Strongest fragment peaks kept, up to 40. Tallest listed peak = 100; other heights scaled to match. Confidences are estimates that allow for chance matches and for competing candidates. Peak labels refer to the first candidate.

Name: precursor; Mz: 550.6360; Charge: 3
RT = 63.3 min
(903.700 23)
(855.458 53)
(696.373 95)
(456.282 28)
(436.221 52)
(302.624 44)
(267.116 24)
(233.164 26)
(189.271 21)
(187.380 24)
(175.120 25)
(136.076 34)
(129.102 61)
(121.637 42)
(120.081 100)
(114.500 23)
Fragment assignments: y4 (436.221) | y6 (696.373) | b4 (456.282) | b8 (855.458) | y1-H2O (129.102) | imm. F (120.081)
Rank 1: KLDVIGNDVFISAMK
Estimated probability: 0.90
Formula: C74H124N18O22S | Calculated mass: 1648.8858 Da | Error: +0.2 ppm | Bonds covered: 4 of 14 | Source protein: Fructose-1,6-bisphosphatase (ASPBRDRAFT_126596, A0A1L9UH61) | Position in protein: 84-98 | Taxon: Aspergillus brasiliensis

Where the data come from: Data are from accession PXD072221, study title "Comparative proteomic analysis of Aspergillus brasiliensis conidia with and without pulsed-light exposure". Source species: Aspergillus brasiliensis CBS 101740. Protease used: trypsin. The measurements were made on Q Exactive HF.